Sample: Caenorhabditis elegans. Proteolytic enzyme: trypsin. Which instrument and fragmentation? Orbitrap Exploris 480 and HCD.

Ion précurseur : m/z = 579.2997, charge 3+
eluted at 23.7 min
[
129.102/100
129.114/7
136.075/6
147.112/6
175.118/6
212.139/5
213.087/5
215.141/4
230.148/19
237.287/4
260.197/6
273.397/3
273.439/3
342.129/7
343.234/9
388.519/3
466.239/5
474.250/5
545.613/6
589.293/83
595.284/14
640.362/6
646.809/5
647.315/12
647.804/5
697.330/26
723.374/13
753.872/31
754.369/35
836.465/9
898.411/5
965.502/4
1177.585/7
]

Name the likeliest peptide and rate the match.
TKITDPDELKEYQR 99%

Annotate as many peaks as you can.
129.11 is immonium R; 136.08 is immonium Y; 175.12 is y1; 212.14 is b2-H2O; 213.09 is int(DP); 230.15 is b2; 342.13 is int(PDE); 343.23 is b3; 466.24 is y3; 474.25 is y7-H2O^2; 545.61 is y13^3; 589.29 is y9^2; 595.28 is y4; 646.81 is y10^2; 697.33 is y11^2; 723.37 is y5; 753.87 is y12^2; 754.37 is b7-NH3; 836.47 is y6; 965.50 is y7; 1177.59 is y9